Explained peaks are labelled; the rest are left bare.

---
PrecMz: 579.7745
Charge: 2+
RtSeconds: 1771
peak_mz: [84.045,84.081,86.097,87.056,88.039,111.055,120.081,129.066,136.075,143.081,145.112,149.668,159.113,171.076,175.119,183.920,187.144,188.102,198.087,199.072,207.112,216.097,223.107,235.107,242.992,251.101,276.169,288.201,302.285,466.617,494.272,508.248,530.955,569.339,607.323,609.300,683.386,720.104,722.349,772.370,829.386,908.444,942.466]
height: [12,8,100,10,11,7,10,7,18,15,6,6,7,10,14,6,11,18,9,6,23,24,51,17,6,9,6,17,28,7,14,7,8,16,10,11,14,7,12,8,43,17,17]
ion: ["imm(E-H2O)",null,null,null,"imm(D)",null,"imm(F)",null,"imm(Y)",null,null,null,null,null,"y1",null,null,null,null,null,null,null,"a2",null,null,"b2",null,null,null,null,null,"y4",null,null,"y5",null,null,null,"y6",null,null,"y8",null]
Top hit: SYSVDVGFER
Confidence in the match: 0.99
Alternatives: n/a
PTMs: none | Formula: C51H75N13O18 | Calculated monoisotopic mass: 1157.5353 Da | Precursor mass error: -0.7 ppm | Backbone bonds with an ion: 5 of 9 | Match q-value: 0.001 | Order taken from the database: S1-Y2, S3-V4, G7-E9

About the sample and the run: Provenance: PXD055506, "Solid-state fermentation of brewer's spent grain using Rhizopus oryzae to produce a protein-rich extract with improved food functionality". Species listed for the study: Hordeum vulgare and Rhizopus arrhizus. Conditions of this sample: treatment: solid-state fermentation with Rhizopus oryzae; material: brewer's spent grain. Protease used: trypsin. These are HCD spectra acquired on Q Exactive HF.